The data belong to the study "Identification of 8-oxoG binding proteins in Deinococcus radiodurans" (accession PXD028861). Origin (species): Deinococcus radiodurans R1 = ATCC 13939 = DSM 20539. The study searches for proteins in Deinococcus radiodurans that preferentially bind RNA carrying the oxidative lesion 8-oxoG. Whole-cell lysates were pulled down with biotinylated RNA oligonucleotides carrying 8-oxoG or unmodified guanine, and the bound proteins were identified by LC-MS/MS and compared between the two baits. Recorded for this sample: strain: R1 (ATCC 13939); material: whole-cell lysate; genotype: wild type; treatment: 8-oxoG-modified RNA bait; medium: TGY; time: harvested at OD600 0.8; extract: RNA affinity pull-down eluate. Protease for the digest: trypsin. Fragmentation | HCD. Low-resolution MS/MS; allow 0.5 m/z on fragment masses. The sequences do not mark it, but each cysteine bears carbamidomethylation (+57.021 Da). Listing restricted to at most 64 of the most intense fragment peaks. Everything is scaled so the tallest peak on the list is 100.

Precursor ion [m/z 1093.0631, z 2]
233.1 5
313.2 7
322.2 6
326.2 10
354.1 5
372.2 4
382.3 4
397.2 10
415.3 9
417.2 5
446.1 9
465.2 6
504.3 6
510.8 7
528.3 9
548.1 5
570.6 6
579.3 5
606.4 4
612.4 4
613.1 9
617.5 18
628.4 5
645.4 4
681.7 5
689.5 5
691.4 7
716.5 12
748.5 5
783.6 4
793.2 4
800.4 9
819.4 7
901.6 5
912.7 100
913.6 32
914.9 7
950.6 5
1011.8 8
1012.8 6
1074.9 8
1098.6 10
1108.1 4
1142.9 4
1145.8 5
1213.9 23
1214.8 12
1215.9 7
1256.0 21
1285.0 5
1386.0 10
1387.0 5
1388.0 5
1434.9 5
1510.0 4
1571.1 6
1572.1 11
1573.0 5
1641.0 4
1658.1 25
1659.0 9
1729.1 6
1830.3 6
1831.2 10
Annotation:
504.3	y5
528.3	b6
617.5	y6
716.5	y7
783.6	b9-NH3
800.4	b9
901.6	b10
912.7	y9
913.6	y9 isotope
1011.8	y10
1012.8	y10 isotope
1098.6	y11
1213.9	y12
1214.8	y12 isotope
1285.0	y13
1386.0	y14
1387.0	y14 isotope
1571.1	y16
1641.0	y17-NH3
1658.1	y17
1659.0	y17 isotope
1729.1	y18
Peptide call: LGGQTASGQTADSVPVVLNASGR (99%)
Calculated monoisotopic mass: 2184.1135 Da; Precursor mass error: -0.8 ppm; Bond coverage: 12 of 22; From protein: DNA topoisomerase 1 (topA, Q9RUL0); Measured neutral mass: 2184.112 Da; Order taken from the database: L1-T5, G8-Q9, P15-V16, N19-R23